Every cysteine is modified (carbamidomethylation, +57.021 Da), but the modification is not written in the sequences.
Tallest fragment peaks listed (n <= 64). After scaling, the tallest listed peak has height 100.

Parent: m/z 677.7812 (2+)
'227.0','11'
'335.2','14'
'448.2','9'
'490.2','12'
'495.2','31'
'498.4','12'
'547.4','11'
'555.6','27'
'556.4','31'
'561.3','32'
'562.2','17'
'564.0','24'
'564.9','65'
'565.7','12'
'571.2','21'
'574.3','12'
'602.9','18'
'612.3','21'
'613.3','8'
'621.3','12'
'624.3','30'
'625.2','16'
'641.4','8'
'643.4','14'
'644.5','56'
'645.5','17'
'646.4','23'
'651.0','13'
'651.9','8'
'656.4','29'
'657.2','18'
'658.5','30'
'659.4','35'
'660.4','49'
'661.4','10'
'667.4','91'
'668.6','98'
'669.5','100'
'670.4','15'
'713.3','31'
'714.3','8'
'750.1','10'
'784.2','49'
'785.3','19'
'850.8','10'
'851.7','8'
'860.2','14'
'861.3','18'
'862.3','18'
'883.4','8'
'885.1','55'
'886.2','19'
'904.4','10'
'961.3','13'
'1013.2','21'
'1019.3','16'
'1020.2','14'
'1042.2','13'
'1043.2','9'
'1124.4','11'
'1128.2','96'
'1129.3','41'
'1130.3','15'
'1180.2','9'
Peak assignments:
mz,ion
335.2,y2 +CR
495.2,y3 +C
624.3,y4 +E
784.2,y5 +C
885.1,y6 +T
1013.2,y7 +Q
1128.2,y8 +D
564.9,y8 2+
621.3,y9 2+ +I
227.0,b2 +II
571.2,b5 +DQT
860.2,b7 +CE
1180.2,b9 +CC
668.6,precursor-H2O 2+
669.5,precursor-NH3 2+
625.2,y4 13C
785.3,y5 13C
886.2,y6 13C
1129.3,y8 13C
Sequence: IIDQTCECCR
Confidence: 99%
Elemental formula: C51H87N17O20S3; Explained intensity: 45%; Cleavages seen: 9 of 9; Neutral mass: 1353.548 Da

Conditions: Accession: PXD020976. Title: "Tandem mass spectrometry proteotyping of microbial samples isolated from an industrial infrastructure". For digestion, trypsin was used. The mass spectrometer was LTQ Orbitrap. Low-resolution MS/MS; allow 0.5 m/z on fragment masses.